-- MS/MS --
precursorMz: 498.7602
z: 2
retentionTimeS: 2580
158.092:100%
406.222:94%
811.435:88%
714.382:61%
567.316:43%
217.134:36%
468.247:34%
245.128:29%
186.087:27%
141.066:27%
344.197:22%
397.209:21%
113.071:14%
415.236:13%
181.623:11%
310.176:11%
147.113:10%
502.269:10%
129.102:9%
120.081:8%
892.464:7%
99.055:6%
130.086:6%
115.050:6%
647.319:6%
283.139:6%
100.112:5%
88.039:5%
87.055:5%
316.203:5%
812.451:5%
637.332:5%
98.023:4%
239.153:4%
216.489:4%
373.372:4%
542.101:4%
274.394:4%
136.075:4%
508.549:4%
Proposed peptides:
1. NAPFVASYK, 0.99
Modified residues: none
Formula: C47H69N11O13
Calculated monoisotopic mass: 995.5076 Da
Cleavages seen: 7 of 8
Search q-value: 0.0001
Neutral mass: 995.506 Da
Order not shown by the fragments: N1-A2
What each peak is: 87.055 -> a1; 120.081 -> Imm-F; 129.102 -> y1-H2O; 130.086 -> y1-NH3; 136.075 -> Imm-Y; 147.113 -> y1; 158.092 -> a2; 186.087 -> b2; 217.134 -> int PF-CO; 245.128 -> int PF; 283.139 -> b3; 310.176 -> y2; 344.197 -> int PFV; 397.209 -> y3; 406.222 -> y7++; 415.236 -> int APFV; 468.247 -> y4; 502.269 -> int PFVAS; 567.316 -> y5; 714.382 -> y6; 811.435 -> y7

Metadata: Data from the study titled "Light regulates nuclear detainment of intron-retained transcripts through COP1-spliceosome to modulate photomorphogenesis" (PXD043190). The biological material was derived from Arabidopsis thaliana. The sample: genotype: DCS3 overexpression (HA tag); treatment: immunoprecipitation bait DCS3 (HA tag). The digestion used trypsin. For these measurements the instrument was Orbitrap Fusion and fragmentation was done by HCD.